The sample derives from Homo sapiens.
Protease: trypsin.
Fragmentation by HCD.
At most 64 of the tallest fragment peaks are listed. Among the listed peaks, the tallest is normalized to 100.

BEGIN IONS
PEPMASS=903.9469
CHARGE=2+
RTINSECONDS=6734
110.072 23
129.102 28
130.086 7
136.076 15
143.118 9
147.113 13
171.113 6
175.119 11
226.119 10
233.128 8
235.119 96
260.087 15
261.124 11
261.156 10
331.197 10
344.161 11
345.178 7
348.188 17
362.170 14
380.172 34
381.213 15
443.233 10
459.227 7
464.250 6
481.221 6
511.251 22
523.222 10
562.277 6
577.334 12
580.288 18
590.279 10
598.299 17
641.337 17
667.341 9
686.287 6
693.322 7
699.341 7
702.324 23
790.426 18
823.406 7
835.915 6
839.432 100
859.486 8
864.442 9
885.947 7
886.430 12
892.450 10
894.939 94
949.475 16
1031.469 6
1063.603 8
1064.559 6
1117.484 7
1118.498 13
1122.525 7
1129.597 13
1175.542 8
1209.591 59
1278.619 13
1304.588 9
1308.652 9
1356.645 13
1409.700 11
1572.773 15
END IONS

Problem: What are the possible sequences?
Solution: HPYTVPYGPQGVYSNK
Confidence in the match: 99%
Could also be: none close

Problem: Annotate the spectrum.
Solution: 147.113 (y1), 261.156 (y2), 348.188 (y3), 511.251 (y4), 667.341 (y6), 892.450 (y8), 949.475 (y9), 1209.591 (y11), 1308.652 (y12), 1409.700 (y13), 1572.773 (y14), 235.119 (b2), 598.299 (b5), 129.102 (y1-H2O), 130.086 (y1-NH3), 380.172 (b3-H2O), 481.221 (b4-H2O), 580.288 (b5-H2O), 590.279 (b11-H2O 2+), 1278.619 (b12-H2O), 894.939 (parent-H2O 2+), 226.119 (internal PQ), 233.128 (internal PY-CO), 261.124 (internal PY), 344.161 (internal PYT-H2O), 362.170 (internal PYT), 110.072 (imm H), 136.076 (imm Y)